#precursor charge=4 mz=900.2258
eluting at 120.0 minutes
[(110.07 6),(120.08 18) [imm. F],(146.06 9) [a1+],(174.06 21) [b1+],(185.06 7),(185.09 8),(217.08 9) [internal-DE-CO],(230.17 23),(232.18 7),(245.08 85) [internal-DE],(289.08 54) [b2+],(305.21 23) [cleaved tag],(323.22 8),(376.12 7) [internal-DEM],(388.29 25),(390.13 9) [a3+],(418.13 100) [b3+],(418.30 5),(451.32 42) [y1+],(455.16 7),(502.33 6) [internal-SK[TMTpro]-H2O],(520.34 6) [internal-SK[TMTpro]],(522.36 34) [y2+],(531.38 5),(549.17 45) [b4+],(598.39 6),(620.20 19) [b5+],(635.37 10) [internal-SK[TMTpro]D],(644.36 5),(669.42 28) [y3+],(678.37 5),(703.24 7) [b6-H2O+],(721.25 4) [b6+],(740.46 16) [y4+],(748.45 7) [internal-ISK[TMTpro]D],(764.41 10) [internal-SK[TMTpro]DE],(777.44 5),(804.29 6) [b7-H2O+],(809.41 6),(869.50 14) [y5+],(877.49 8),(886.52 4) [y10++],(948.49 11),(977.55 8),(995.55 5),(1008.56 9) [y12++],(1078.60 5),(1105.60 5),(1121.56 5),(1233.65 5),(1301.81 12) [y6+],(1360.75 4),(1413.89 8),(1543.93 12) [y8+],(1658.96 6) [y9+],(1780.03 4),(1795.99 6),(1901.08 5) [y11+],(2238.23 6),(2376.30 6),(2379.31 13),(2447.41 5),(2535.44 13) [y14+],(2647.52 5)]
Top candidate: [Acetyl]-MDEMATTQISK[TMTpro]DELDELK[TMTpro]EAFAK[TMTpro], probability 0.99
PTMs: acetylation on the N-terminus, a TMTpro tag on K11, a TMTpro tag on K18 and a TMTpro tag on K23
Theoretical neutral mass: 3596.8775 Da
Precursor mass error: -1.0 ppm
Share of listed intensity explained: 73%
Cleavages seen: 18 of 22
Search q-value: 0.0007
Protein: Plastin-3 (Pls3, Q99K51)
Residues: 1-23
Measured neutral mass: 3596.874 Da

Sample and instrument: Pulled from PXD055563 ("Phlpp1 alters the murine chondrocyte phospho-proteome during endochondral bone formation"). Origin (species): Mus musculus. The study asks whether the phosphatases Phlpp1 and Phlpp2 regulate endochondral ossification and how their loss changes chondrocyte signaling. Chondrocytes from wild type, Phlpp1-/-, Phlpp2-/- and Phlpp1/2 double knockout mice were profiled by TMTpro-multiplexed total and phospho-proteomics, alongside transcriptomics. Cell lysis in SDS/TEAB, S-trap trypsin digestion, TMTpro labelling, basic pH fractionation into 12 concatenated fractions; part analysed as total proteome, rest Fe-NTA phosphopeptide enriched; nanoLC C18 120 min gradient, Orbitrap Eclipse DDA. The sample: material: chondrocytes; extract: total protein (unenriched); fraction: 12. Protease for the digest: trypsin.